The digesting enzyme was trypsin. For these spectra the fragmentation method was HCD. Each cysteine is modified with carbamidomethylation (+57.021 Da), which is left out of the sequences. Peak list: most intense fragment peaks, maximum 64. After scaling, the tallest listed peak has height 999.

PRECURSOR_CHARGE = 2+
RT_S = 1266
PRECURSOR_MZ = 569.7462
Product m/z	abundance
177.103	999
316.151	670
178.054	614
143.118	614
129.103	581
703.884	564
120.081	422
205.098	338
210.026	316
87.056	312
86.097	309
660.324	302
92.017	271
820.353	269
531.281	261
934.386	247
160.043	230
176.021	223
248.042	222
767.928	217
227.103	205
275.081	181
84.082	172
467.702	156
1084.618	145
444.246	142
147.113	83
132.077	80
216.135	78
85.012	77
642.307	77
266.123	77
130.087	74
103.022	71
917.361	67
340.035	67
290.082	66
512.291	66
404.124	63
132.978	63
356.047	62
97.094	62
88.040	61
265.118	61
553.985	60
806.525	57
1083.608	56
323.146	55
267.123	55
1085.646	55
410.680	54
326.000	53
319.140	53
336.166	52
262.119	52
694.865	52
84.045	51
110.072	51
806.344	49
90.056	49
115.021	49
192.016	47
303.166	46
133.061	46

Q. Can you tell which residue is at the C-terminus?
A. The residue is alanine (A).

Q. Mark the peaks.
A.
90.056 → y1
316.151 → y3
444.246 → y4
531.281 → y5
660.324 → y6
820.353 → y7
410.680 → y7 2+
467.702 → y8 2+
205.098 → b2
319.140 → b3
642.307 → y6-H2O
917.361 → y8-NH3
177.103 → a2
404.124 → int. NCE
84.045 → E-H2O immonium
84.082 → K-NH3 immonium
87.056 → N immonium
120.081 → F immonium

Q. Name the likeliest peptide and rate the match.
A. GFNCESKPEA [0.99]

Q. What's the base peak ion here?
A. The ion observed at m/z 177.103 is a2. It represents the first 2 residues (GF), charge 1+, minus CO.

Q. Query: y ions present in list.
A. y1, y3, y4, y5, y6, y7 and y8.

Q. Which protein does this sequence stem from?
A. Fibronectin (FN1, P02751), residues 84 to 93.